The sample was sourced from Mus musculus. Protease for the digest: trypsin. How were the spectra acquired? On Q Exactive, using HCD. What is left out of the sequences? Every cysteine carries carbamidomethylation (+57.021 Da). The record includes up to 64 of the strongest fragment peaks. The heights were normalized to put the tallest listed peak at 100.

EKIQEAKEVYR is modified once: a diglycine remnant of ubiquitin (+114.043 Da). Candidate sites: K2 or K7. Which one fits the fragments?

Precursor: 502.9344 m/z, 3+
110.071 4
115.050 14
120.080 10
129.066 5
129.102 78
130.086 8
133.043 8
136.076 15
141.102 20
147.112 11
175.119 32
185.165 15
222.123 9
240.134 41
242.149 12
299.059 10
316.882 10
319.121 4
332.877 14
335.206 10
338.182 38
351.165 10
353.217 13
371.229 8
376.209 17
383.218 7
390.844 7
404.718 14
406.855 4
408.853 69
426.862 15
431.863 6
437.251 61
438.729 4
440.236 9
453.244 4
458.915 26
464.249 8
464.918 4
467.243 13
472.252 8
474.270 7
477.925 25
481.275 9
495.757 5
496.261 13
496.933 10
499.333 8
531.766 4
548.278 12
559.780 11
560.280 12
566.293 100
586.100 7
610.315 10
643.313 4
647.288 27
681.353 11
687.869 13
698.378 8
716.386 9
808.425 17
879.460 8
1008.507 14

For y5++ at 404.718, y5 at 808.425 and y7 at 1008.507, K7 gives a match and placement on K2 gives none. The modification is placed on K7, which gives EKIQEAK[GG]EVYR.

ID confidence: firm
Fragment ions:
136.08	Imm-Y
175.12	y1
240.13	b2-H2O
242.15	int IQ
338.18	y2
353.22	b3-H2O
371.23	b3
404.72	y5++
437.25	y3
440.24	y6++
481.28	b4-H2O
495.76	y7-H2O++
496.93	prec-H2O+++
548.28	y4-H2O
559.78	y8-H2O++
560.28	y8-NH3++
566.29	y4
610.32	b5-H2O
681.35	b6-H2O
808.43	y5
879.46	y6
1008.51	y7